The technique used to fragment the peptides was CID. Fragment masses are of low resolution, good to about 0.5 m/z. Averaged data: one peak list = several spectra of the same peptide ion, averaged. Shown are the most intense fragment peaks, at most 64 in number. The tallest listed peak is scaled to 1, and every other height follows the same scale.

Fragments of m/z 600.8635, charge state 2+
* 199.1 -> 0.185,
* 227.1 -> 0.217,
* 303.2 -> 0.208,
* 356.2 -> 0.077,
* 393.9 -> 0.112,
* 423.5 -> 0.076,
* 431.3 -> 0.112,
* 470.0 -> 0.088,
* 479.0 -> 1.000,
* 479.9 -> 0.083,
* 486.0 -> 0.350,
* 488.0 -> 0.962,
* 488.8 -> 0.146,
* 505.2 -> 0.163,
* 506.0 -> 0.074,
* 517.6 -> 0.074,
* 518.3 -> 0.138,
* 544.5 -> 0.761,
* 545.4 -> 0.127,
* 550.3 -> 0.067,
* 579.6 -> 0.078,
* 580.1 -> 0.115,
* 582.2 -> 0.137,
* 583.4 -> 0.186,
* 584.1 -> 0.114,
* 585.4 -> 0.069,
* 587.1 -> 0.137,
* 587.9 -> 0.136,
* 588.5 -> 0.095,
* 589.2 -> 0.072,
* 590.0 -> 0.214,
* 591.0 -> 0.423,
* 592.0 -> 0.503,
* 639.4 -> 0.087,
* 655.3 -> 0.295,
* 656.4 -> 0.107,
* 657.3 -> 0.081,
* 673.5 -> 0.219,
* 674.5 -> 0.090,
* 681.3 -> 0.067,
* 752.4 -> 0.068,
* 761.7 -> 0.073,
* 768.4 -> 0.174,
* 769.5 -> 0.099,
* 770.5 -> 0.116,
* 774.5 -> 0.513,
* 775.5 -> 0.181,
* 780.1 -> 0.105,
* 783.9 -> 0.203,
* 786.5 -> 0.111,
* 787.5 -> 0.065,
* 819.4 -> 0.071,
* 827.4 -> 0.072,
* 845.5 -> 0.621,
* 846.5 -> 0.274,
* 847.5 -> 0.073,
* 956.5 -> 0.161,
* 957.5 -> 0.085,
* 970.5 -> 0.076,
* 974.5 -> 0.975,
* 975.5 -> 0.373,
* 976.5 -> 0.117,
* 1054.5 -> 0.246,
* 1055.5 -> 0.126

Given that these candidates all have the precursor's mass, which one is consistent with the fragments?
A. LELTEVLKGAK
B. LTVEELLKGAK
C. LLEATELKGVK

Answer: C (LLEATELKGVK). b and y ions matched: 6 for A, 2 for B and 14 for C.

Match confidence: confident
Identified fragments: [(303.2, "y3 +GVK"), (431.3, "y4 +K"), (544.5, "y5 +L"), (673.5, "y6 +E"), (774.5, "y7 +T"), (845.5, "y8 +A"), (423.5, "y8++"), (974.5, "y9 +E"), (488.0, "y9++"), (227.1, "b2 +LL"), (356.2, "b3 +E"), (770.5, "b7"), (1054.5, "b10 +KGV"), (827.4, "y8-H2O"), (956.5, "y9-H2O"), (639.4, "b6-H2O"), (752.4, "b7-H2O"), (199.1, "a2"), (592.0, "parent-H2O++"), (545.4, "y5 13C"), (674.5, "y6 13C"), (775.5, "y7 13C"), (846.5, "y8 13C"), (957.5, "y9-H2O 13C"), (975.5, "y9 13C"), (1055.5, "b10 13C")]